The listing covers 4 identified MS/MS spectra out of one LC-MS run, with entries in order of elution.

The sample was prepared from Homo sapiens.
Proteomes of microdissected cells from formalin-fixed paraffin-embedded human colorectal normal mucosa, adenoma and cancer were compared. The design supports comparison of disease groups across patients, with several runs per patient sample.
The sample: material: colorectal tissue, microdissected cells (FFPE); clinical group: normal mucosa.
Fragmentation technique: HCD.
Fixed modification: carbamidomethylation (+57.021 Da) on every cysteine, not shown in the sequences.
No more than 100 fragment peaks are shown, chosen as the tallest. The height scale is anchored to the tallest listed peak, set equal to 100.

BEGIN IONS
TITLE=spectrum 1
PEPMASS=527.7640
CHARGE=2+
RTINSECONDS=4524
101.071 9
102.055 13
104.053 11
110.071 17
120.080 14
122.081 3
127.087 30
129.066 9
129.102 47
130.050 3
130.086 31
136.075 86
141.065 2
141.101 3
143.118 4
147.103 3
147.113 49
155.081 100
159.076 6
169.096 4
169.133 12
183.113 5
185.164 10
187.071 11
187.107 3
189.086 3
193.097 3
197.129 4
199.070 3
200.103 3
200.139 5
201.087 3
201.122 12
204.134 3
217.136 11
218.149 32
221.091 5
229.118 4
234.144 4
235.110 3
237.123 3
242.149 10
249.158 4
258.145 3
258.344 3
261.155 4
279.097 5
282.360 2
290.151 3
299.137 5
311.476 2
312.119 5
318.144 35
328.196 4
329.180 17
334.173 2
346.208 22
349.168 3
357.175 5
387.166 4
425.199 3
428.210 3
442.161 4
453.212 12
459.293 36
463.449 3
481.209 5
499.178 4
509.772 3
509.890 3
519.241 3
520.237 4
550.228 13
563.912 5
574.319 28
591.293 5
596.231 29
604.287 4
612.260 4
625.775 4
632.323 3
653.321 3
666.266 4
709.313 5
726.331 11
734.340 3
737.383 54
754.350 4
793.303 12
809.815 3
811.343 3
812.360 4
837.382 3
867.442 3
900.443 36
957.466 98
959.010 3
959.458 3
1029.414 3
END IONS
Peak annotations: 147.11 [y1]; 218.15 [y2]; 346.21 [y3]; 459.29 [y4]; 574.32 [y5]; 737.38 [y6]; 900.44 [y7]; 957.47 [y8]; 155.08 [b2]; 318.14 [b3]; 481.21 [b4]; 596.23 [b5]; 709.31 [b6]; 837.38 [b7]; 129.10 [y1-H2O]; 130.09 [y1-NH3]; 200.14 [y2-H2O]; 201.12 [y2-NH3]; 328.20 [y3-H2O]; 329.18 [y3-NH3]; 127.09 [a2]; 290.15 [a3]; 453.21 [a4]; 193.10 [internal GY-CO]; 200.10 [internal QA]; 221.09 [internal GY]; 229.12 [internal DI]; 242.15 [internal IQ]; 279.10 [internal YD]; 357.18 [internal DIQ]; 428.21 [internal DIQA]; 442.16 [internal YYD]; 499.18 [internal GYYD]; 520.24 [internal YDIQ]; 101.07 [immonium Q]; 136.08 [immonium Y]
Possible sequences:
#1 PGYYDIQAK: secure, 99%
Formula: C49H71N11O15; Cleavages seen: 8 of 8

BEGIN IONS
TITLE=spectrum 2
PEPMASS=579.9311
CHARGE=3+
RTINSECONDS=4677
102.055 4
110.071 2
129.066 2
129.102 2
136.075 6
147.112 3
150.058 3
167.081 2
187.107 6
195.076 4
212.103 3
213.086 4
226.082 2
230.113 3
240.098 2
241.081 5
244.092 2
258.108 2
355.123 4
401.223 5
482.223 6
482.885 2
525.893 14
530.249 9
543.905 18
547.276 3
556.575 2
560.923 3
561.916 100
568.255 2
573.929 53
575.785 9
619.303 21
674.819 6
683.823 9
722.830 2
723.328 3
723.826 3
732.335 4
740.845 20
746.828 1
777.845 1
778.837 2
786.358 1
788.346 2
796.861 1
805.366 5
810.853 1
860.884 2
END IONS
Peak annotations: 150.06 [y1]; 401.22 [y6++]; 547.28 [y8++]; 575.79 [y9++]; 619.30 [y10++]; 683.82 [y11++]; 740.85 [y12++]; 805.37 [y13++]; 258.11 [b2]; 674.82 [y11-H2O++]; 732.34 [y12-NH3++]; 240.10 [b2-H2O]; 241.08 [b2-NH3]; 355.12 [b3-NH3]; 786.36 [b13-NH3++]; 230.11 [a2]; 573.93 [precursor-H2O+++]; 226.08 [internal EN-H2O]; 244.09 [internal EN]; 102.06 [immonium E]; 136.08 [immonium Y]
Possible sequences:
#1 QENESGYERRPLEM: secure, 99%
Formula: C71H112N22O27S; Cleavages seen: 8 of 13

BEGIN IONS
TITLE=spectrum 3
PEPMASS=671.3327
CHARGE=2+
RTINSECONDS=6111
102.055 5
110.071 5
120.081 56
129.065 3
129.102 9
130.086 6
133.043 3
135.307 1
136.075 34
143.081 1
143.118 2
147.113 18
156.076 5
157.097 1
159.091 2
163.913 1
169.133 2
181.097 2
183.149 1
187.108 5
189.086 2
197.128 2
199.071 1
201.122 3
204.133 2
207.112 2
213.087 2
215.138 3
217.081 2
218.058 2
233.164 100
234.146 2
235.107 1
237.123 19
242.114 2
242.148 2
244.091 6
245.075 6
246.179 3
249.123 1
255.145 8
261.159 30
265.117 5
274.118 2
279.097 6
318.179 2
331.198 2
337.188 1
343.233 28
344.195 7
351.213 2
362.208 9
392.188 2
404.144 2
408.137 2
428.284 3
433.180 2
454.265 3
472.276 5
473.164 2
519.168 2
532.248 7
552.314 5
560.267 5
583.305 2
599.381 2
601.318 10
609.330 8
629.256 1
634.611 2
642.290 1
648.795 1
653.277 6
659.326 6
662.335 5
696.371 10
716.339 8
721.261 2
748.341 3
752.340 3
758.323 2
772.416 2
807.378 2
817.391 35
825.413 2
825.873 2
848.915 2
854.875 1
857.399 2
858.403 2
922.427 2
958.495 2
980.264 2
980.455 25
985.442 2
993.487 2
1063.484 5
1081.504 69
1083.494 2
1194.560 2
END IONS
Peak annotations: 147.11 [y1]; 246.18 [y2]; 343.23 [y3]; 472.28 [y4]; 601.32 [y5]; 716.34 [y6]; 817.39 [y7]; 980.46 [y8]; 1081.50 [y9]; 261.16 [b2]; 362.21 [b3]; 129.10 [y1-H2O]; 130.09 [y1-NH3]; 454.27 [y4-H2O]; 583.31 [y5-H2O]; 1063.48 [y9-H2O]; 532.25 [y9-H2O++]; 344.20 [b3-H2O]; 233.16 [a2]; 169.13 [internal PV-CO]; 189.09 [internal TD-CO]; 197.13 [internal PV]; 199.07 [internal TD-H2O]; 215.14 [internal IT]; 217.08 [internal TD]; 237.12 [internal TY-CO]; 245.08 [internal DE]; 265.12 [internal TY]; 102.06 [immonium E]; 120.08 [immonium F]; 136.08 [immonium Y]
Possible sequences:
#1 FITYTDEEPVK: secure, 99%
Formula: C62H92N12O21; Cleavages seen: 9 of 10
Likely interfering peptide: AADQWLVNDPSK/2 at m/z 672.33, with 143.08 [b2]; 234.15 [y2]; 331.20 [y3]; 560.27 [y5]; 772.42 [y7]; 958.50 [y8]

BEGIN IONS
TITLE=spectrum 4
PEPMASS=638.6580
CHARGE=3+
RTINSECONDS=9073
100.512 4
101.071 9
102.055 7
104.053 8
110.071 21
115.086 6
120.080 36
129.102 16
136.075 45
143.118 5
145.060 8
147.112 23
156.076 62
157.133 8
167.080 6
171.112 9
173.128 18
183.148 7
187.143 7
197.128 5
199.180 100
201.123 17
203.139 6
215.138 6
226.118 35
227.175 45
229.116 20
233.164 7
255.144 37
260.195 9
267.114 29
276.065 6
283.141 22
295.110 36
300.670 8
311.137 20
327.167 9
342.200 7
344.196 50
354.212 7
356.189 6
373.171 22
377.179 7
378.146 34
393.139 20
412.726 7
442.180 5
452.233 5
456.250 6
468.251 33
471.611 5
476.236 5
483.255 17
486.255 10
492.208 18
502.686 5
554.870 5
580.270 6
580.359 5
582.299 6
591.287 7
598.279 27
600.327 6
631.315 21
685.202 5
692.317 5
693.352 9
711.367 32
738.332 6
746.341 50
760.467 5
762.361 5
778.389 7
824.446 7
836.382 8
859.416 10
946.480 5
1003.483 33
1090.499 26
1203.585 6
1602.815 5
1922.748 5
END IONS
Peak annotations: 156.08 [y1]; 255.14 [y2]; 354.21 [y3]; 468.25 [y4]; 631.32 [y5]; 746.34 [y6]; 859.42 [y7]; 946.48 [y8]; 1003.48 [y9]; 1090.50 [y10]; 1203.59 [y11]; 227.18 [b2]; 342.20 [b3]; 486.26 [b5]; 711.37 [b7]; 824.45 [b8]; 226.12 [y4-NH3++]; 693.35 [b7-H2O]; 199.18 [a2]; 145.06 [internal SG]; 173.13 [internal LS-CO]; 201.12 [internal LS]; 229.12 [internal ID]; 373.17 [internal IDSG]; 377.18 [internal YNV]; 393.14 [internal DYN]; 483.26 [internal PQLSG]; 492.21 [internal DYNV]; 101.07 [immonium Q]; 110.07 [immonium H]; 136.08 [immonium Y]
Possible sequences:
#1 IIDSGPQLSGSLDYNVVH: secure, 99%
Formula: C84H132N22O29; Cleavages seen: 14 of 17